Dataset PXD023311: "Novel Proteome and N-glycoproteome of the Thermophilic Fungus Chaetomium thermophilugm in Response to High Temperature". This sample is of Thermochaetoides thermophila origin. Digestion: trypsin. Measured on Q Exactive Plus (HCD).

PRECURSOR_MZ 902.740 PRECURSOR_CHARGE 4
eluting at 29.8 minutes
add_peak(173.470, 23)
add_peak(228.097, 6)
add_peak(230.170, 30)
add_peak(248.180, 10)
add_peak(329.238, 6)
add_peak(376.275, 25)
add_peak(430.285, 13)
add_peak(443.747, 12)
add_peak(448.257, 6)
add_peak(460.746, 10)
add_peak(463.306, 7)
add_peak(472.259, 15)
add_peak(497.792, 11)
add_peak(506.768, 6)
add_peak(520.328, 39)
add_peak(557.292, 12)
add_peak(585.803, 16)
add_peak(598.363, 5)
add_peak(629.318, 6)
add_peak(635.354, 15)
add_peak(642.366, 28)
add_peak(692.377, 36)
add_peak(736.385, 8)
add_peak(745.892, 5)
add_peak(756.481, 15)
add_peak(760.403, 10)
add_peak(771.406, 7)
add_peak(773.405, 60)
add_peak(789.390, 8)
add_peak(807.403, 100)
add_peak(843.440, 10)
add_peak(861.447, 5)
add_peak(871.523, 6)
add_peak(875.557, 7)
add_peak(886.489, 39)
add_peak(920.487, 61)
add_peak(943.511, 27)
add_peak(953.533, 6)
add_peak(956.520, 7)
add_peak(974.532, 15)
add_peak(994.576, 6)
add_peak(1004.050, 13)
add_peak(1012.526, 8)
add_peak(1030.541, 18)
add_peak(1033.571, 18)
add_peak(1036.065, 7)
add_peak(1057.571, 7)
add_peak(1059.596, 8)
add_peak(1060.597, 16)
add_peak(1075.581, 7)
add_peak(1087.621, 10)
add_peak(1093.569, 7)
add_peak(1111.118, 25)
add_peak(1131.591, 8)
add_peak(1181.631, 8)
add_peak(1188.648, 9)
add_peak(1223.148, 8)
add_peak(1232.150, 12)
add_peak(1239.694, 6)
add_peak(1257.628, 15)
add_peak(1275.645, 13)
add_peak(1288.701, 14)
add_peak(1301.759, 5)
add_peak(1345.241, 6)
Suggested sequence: no peptide assigned
Neutral mass: 3606.931 Da